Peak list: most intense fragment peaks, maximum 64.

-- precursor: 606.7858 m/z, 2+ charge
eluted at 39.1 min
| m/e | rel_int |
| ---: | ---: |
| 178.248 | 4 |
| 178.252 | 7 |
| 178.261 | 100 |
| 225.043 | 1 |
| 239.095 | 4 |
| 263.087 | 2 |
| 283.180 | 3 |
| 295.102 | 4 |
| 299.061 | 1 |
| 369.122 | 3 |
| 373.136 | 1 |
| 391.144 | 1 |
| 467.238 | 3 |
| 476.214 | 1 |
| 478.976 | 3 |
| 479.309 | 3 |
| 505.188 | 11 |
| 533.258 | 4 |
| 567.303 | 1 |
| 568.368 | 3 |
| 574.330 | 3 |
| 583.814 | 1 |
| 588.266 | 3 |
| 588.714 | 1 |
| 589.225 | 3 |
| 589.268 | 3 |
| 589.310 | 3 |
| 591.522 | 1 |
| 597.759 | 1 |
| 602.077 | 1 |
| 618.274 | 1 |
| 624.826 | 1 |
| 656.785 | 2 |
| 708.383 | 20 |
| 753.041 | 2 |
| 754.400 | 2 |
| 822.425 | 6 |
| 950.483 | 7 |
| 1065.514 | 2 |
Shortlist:
- RYFQINQDE	99%
Modifications: none; Cleavages seen: 6 of 8; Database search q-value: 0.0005; Taxon: Homo sapiens; Neutral mass: 1211.557 Da
Fragment annotation: 263.087 is y2, 391.144 is y3, 505.188 is y4, 618.274 is y5, 467.238 is b3, 708.383 is b5, 822.425 is b6, 950.483 is b7, 1065.514 is b8, 533.258 is b8^2, 373.136 is y3-H2O

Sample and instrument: The sample under study is from Homo sapiens. Recorded for this sample: material: brain tumor tissue; clinical group: medulloblastoma; extract: HLA class I immunoprecipitation (W6/32). Note that the peptides were measured with no protease digestion. The mass spectrometer used was Orbitrap Fusion Lumos, with CID as the fragmentation method.